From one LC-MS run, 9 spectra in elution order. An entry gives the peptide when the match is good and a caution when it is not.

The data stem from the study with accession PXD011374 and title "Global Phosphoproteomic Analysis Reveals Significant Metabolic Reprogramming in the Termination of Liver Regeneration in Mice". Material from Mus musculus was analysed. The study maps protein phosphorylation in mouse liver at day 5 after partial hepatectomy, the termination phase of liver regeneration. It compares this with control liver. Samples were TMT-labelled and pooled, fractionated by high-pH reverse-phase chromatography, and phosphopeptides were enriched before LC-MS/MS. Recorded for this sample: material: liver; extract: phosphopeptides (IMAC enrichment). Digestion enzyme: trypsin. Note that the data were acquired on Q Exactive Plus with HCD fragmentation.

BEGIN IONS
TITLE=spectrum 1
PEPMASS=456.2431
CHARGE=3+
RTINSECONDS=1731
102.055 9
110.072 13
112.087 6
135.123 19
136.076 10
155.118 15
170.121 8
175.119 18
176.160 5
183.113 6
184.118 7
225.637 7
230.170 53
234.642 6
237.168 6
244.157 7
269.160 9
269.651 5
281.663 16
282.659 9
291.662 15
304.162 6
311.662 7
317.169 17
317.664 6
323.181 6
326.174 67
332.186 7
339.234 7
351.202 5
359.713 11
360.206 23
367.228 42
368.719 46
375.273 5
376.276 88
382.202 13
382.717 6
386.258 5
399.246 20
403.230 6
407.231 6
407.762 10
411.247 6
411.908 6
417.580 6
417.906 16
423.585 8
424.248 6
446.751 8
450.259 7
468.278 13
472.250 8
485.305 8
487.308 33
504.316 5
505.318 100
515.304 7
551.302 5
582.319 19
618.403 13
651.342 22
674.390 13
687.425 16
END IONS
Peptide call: [TMT6plex]-HTNS[Phospho]LEK[TMT6plex]
Reliability: high
Matched intensity: 57%
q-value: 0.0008
Taxon: Mus musculus
Observed mass: 1365.707 Da
Identified fragments: 102.055 -> immonium E, 110.072 -> immonium H, 184.118 -> b1++, 225.637 -> b2-H2O++, 230.170 -> intact tag, 234.642 -> b2++, 244.157 -> y2-H2O++, 282.659 -> b3-H2O++, 291.662 -> b3++, 326.174 -> b4-H3PO4++, 339.234 -> a1+, 367.228 -> b1+, 376.276 -> y1+, 382.717 -> b5-H3PO4++, 423.585 -> prec-H3PO4+++, 468.278 -> b2+, 487.308 -> y2-H2O+, 505.318 -> y2+, 582.319 -> b3+, 618.403 -> y3+, 651.342 -> b4-H3PO4+, 687.425 -> y4-H3PO4+

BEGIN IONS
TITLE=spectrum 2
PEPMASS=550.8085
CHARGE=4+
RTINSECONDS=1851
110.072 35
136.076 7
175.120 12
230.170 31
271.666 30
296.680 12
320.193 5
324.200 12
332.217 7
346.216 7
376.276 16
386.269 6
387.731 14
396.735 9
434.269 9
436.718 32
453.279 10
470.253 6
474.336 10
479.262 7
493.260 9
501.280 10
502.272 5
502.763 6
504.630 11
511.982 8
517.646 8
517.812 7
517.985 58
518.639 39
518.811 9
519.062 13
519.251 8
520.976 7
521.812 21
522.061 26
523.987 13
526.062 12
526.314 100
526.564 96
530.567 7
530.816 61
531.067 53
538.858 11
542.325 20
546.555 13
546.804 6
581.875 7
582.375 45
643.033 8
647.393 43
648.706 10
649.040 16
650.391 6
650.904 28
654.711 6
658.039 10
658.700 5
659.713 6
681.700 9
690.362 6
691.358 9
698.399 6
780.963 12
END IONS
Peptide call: [TMT6plex]-RSS[Phospho]PYHSELTK[TMT6plex]K[TMT6plex]
Reliability: fairly high
Other contenders: [TMT6plex]-RS[Phospho]SPYHSELTK[TMT6plex]K[TMT6plex], very low
Matched intensity: 43%
Taxon: Mus musculus
Observed mass: 2199.205 Da
Identified fragments for the leading candidate: 110.072 -> immonium H, 136.076 -> immonium Y, 230.170 -> intact tag, 271.666 -> b3-H3PO4++, 320.193 -> b4-H3PO4++, 376.276 -> y1+, 386.269 -> b1+, 434.269 -> y7+++, 470.253 -> b6-H3PO4++, 474.336 -> y4++, 520.976 -> y9+++, 526.314 -> prec-H3PO4++++, 526.564 -> prec-H3PO4++++ M+1, 538.858 -> y5++, 542.325 -> b3-H3PO4+, 546.555 -> prec-NH3++++, 546.804 -> prec-NH3++++ M+1, 582.375 -> y6++, 650.904 -> y7++, 780.963 -> y9++

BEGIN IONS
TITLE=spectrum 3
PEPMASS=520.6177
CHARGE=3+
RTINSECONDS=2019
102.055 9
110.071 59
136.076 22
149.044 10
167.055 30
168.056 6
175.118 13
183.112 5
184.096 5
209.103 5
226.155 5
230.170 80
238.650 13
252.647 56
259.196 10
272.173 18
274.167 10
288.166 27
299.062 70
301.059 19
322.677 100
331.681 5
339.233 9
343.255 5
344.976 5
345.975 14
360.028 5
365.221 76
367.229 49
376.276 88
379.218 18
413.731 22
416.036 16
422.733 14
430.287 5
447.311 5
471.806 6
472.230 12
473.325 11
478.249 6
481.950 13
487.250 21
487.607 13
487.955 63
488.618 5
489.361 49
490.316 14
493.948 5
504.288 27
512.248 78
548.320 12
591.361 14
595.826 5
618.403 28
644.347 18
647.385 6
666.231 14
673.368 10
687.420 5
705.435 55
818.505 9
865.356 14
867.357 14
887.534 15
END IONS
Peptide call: [TMT6plex]-HHAS[Phospho]ISELK[TMT6plex]
Reliability: high
Matched intensity: 54%
Taxon: Mus musculus
Observed mass: 1558.831 Da
Identified fragments: 102.055 -> immonium E, 110.071 -> immonium H, 209.103 -> internal-HA, 230.170 -> intact tag, 252.647 -> b2++, 288.166 -> b3++, 322.677 -> b4-H3PO4++, 339.233 -> a1+, 367.229 -> b1+, 376.276 -> y1+, 379.218 -> b5-H3PO4++, 422.733 -> b6-H3PO4++, 487.955 -> prec-H3PO4+++, 489.361 -> y2+, 504.288 -> b2+, 548.320 -> y8-H3PO4++, 618.403 -> y3+, 644.347 -> b4-H3PO4+, 687.420 -> y4-H2O+, 705.435 -> y4+, 887.534 -> y6-H3PO4+

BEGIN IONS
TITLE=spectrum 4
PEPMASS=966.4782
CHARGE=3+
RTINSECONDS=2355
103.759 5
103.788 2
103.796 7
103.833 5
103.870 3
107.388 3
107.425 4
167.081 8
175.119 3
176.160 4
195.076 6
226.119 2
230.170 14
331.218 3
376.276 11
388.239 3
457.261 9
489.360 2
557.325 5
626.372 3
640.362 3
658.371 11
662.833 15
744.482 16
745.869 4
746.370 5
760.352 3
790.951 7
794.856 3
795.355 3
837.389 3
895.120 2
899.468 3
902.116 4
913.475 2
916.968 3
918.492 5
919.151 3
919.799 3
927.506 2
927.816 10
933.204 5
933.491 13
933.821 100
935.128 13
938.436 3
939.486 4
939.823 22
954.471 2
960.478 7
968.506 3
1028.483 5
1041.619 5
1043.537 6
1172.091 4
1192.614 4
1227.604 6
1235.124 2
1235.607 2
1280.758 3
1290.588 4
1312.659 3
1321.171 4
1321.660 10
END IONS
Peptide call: [TMT6plex]-TGS[Phospho]QEGTSMEGSRPAAPAEPGTLK[TMT6plex]
Reliability: fairly high
Matched intensity: 45%
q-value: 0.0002
Taxon: Mus musculus
Observed mass: 2896.413 Da
Identified fragments: 230.170 -> intact tag, 331.218 -> b1+, 376.276 -> y1+, 388.239 -> b2+, 457.261 -> b3-H3PO4+, 489.360 -> y2+, 744.482 -> y5+, 760.352 -> b13-H3PO4++, 790.951 -> y14++, 933.821 -> prec-H3PO4+++, 960.478 -> prec-H2O+++, 1028.483 -> b19-H3PO4++, 1041.619 -> y8+, 1043.537 -> y19++, 1172.091 -> y21++, 1235.124 -> y23-H3PO4++

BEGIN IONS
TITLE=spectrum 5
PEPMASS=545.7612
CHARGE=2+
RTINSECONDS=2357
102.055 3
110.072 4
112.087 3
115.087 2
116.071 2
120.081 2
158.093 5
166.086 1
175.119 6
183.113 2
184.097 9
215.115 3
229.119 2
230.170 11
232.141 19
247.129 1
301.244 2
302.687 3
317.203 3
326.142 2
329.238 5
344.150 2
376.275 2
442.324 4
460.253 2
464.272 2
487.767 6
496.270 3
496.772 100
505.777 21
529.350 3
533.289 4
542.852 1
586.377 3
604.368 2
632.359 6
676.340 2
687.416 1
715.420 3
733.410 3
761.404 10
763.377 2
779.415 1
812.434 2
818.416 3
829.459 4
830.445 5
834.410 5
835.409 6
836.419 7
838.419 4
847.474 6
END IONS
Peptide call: [TMT6plex]-SFS[Phospho]VEGR
Reliability: high
Matched intensity: 58%
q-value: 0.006
Taxon: Mus musculus
Observed mass: 1089.508 Da
Identified fragments: 102.055 -> immonium E, 112.087 -> immonium R-NH3, 120.081 -> immonium F, 158.093 -> y1-NH3+, 175.119 -> y1+, 215.115 -> y2-NH3+, 229.119 -> internal-VE, 230.170 -> intact tag, 232.141 -> y2+, 317.203 -> b1+, 460.253 -> y4+, 464.272 -> b2+, 496.772 -> prec-H3PO4++, 533.289 -> b3-H3PO4+, 632.359 -> b4-H3PO4+, 676.340 -> y6-H3PO4+, 761.404 -> b5-H3PO4+

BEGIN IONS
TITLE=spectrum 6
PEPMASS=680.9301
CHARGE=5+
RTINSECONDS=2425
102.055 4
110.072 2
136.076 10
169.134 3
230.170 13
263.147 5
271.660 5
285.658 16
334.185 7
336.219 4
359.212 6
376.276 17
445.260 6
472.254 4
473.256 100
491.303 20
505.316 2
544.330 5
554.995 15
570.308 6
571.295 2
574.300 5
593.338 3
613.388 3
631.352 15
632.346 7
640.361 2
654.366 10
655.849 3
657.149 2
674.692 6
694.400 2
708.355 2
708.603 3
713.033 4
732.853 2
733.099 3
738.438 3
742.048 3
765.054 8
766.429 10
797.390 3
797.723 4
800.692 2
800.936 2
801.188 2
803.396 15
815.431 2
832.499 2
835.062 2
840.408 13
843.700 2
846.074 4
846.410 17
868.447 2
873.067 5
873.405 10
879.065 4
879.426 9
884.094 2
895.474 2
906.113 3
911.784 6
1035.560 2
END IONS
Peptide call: [TMT6plex]-ENPPVEDS[Phospho]SDEDDK[TMT6plex]RNPGNLYDK[TMT6plex]
Reliability: low
Other contenders: [TMT6plex]-ENPPVEDSS[Phospho]DEDDK[TMT6plex]RNPGNLYDK[TMT6plex], low
Taxon: Mus musculus
Observed mass: 3399.614 Da
Identified fragments for the leading candidate: 102.055 -> immonium E, 136.076 -> immonium Y, 230.170 -> intact tag, 359.212 -> b1+, 376.276 -> y1+, 445.260 -> a2+, 473.256 -> b2+, 491.303 -> y2+, 554.995 -> y10+++, 570.308 -> b3+, 593.338 -> y11+++, 654.366 -> y3+, 674.692 -> y13+++, 713.033 -> y14+++, 738.438 -> a5+, 742.048 -> y15+++, 766.429 -> b5+, 879.065 -> y18+++, 895.474 -> b6+, 1035.560 -> y7+

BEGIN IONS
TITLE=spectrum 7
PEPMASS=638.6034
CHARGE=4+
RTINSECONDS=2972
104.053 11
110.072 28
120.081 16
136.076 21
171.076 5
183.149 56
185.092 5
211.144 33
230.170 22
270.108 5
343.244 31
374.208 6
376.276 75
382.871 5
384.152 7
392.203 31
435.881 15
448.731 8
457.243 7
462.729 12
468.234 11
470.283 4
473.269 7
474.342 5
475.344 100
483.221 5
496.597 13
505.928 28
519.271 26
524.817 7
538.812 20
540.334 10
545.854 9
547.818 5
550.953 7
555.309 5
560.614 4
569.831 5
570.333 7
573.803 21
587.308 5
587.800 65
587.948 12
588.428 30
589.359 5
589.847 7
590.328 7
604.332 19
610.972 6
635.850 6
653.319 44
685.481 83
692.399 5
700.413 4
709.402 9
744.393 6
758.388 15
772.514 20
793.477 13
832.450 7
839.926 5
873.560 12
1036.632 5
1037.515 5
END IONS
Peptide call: [TMT6plex]-RSS[Phospho]QGVLHMPLYTSPIVK[TMT6plex]
Reliability: low
Other contenders: [TMT6plex]-RS[Phospho]SQGVLHMPLYTSPIVK[TMT6plex], low
Taxon: Mus musculus
Observed mass: 2550.384 Da
Identified fragments for the leading candidate: 104.053 -> immonium M, 110.072 -> immonium H, 136.076 -> immonium Y, 183.149 -> internal-PL-CO, 185.092 -> internal-SP, 211.144 -> internal-PL, 230.170 -> intact tag, 343.244 -> y4++, 374.208 -> internal-PLY, 376.276 -> y1+, 392.203 -> b8+++, 435.881 -> b9+++, 462.729 -> b6++, 468.234 -> b10+++, 470.283 -> b7-H3PO4++, 475.344 -> y2+, 505.928 -> b11+++, 519.271 -> b7++, 538.812 -> b8-H3PO4++, 587.800 -> b8++, 588.428 -> y3+, 604.332 -> b9-H3PO4++, 653.319 -> b9++, 685.481 -> y4+, 709.402 -> b11-H3PO4++, 758.388 -> b11++, 772.514 -> y5+, 839.926 -> b12++, 873.560 -> y6+, 1036.632 -> y7+

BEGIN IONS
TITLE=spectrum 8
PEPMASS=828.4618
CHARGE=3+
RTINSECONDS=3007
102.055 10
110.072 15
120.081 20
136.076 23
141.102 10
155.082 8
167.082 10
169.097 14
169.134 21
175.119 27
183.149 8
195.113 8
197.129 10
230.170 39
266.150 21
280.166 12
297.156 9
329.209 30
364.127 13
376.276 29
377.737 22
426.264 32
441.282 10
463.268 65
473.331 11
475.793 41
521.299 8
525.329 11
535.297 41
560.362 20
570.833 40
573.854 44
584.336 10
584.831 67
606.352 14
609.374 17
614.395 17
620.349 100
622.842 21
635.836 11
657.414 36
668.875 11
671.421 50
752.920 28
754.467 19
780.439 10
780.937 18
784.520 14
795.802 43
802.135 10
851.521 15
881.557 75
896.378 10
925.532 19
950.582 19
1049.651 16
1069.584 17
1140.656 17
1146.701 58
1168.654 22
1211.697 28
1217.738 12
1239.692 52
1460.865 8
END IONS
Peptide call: [TMT6plex]-VREPVDSGVAPVS[Phospho]PLGGGVILR
Reliability: fairly high
Matched intensity: 68%
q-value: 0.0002
Taxon: Mus musculus
Observed mass: 2482.364 Da
Identified fragments: 102.055 -> immonium E, 141.102 -> internal-AP-CO, 169.097 -> internal-AP, 169.134 -> internal-PV-CO, 175.119 -> y1+, 197.129 -> internal-PV, 230.170 -> intact tag, 364.127 -> internal-PVS[Phospho], 441.282 -> y9++, 463.268 -> b6++, 475.793 -> y10-H3PO4++, 525.329 -> y11-H3PO4++, 535.297 -> b8++, 573.854 -> y12-H3PO4++, 584.831 -> b9++, 609.374 -> y13-H3PO4++, 614.395 -> y6+, 620.349 -> b10++, 622.842 -> y12++, 668.875 -> b11++, 671.421 -> y7+, 752.920 -> b13-H3PO4++, 795.802 -> prec-H3PO4+++, 881.557 -> y9+, 925.532 -> b6+, 950.582 -> y10-H3PO4+, 1049.651 -> y11-H3PO4+, 1069.584 -> b8+, 1140.656 -> a9+, 1146.701 -> y12-H3PO4+, 1168.654 -> b9+, 1211.697 -> a10+, 1217.738 -> y13-H3PO4+, 1239.692 -> b10+, 1460.865 -> y16-H3PO4+

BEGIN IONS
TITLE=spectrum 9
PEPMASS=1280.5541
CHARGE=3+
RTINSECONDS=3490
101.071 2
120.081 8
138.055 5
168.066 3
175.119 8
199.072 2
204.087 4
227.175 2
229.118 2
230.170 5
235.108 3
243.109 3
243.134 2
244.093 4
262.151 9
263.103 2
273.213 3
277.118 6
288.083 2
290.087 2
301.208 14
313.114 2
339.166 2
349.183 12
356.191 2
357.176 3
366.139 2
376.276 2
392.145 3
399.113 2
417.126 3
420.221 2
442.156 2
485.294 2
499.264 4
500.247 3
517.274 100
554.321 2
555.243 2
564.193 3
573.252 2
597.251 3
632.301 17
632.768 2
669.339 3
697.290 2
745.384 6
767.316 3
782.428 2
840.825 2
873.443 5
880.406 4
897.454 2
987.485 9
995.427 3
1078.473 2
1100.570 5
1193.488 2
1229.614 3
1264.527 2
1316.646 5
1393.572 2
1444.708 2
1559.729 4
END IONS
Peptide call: [TMT6plex]-APSS[Phospho]DLDT[Phospho]DAEGDDFELLDQSELNQLDPASSR
Reliability: fairly high
Other contenders: [TMT6plex]-APS[Phospho]SDLDT[Phospho]DAEGDDFELLDQSELNQLDPASSR, very low
Matched intensity: 87%
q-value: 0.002
Taxon: Mus musculus
Observed mass: 3838.640 Da
Identified fragments for the leading candidate: 101.071 -> immonium Q, 120.081 -> immonium F, 175.119 -> y1+, 227.175 -> internal-LL, 229.118 -> internal-DL, 230.170 -> intact tag, 235.108 -> internal-DF-CO, 243.109 -> internal-NQ, 243.134 -> internal-EL, 244.093 -> internal-DQ, 262.151 -> y2+, 263.103 -> internal-DF, 273.213 -> a1+, 277.118 -> internal-FE, 288.083 -> internal-GDD, 301.208 -> b1+, 349.183 -> y3+, 356.191 -> internal-LNQ, 357.176 -> internal-LDQ, 392.145 -> internal-DFE, 417.126 -> internal-EGDD, 420.221 -> y4+, 485.294 -> b3+, 499.264 -> y5-H2O+, 500.247 -> y5-NH3+, 517.274 -> y5+, 632.301 -> y6+, 669.339 -> b5-H3PO4+, 745.384 -> y7+, 767.316 -> b5+, 782.428 -> b6-H3PO4+, 873.443 -> y8+, 880.406 -> b6+, 897.454 -> b7-H3PO4+, 987.485 -> y9+, 995.427 -> b7+, 1078.473 -> b8-H3PO4+, 1100.570 -> y10+, 1193.488 -> b9-H3PO4+, 1229.614 -> y11+, 1264.527 -> b10-H3PO4+, 1316.646 -> y12+, 1393.572 -> b11-H3PO4+, 1444.708 -> y13+, 1559.729 -> y14+